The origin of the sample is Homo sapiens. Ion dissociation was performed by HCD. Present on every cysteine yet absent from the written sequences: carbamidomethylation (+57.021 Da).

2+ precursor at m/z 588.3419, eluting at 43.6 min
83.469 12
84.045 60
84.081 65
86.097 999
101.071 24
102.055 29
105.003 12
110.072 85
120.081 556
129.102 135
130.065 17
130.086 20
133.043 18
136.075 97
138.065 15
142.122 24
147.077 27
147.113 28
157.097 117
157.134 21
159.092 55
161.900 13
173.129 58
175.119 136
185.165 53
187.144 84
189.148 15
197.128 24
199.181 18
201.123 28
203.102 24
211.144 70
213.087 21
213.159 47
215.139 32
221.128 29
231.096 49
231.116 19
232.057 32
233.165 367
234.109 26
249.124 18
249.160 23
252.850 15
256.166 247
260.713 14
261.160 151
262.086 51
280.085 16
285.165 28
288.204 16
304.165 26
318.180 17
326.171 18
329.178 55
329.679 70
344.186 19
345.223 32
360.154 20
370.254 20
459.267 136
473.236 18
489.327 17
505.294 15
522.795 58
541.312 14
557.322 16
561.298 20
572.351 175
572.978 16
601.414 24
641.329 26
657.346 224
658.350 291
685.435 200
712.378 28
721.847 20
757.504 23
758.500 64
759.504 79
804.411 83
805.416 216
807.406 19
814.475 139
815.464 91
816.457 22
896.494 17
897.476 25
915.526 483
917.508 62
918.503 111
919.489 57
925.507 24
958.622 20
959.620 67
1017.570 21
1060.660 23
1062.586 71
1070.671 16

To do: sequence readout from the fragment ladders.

A neutral mass of 1174.669 Da follows from the precursor at m/z 588.3419 with charge 2+.

y ions, from the C-terminus, starting at water plus a proton (19.018):
y1 175.119: +156.101 = R
y2 288.204: +113.085 = L/I
y3 345.223: +57.019 = G
y4 459.267: +114.044 = N
y5 572.351: +113.084 = L/I
y6 685.435: +113.084 = L/I
y7 814.475: +129.040 = E
y8 915.526: +101.051 = T
y9 1062.586: +147.060 = F
Mass difference, last y ion to MH+: 113.09 = L/I

The peptide comes out as LFTELLNGIR, calculated mass 1174.671 Da. Telling L from I takes more than these masses.

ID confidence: 0.99
Peaks accounted for: [(84.05, "Imm-E-18"), (86.10, "Imm-L/I"), (102.06, "Imm-E"), (120.08, "Imm-F"), (175.12, "y1"), (203.10, "TE-28 internal"), (213.09, "TE-18 internal"), (221.13, "FT-28 internal"), (231.10, "TE internal"), (233.17, "a2"), (249.12, "FT internal"), (261.16, "b2"), (288.20, "y2"), (345.22, "y3"), (459.27, "y4"), (473.24, "b4-18"), (522.80, "y9-18^2+"), (572.35, "y5"), (685.44, "y6"), (814.48, "y7"), (915.53, "y8"), (1062.59, "y9")]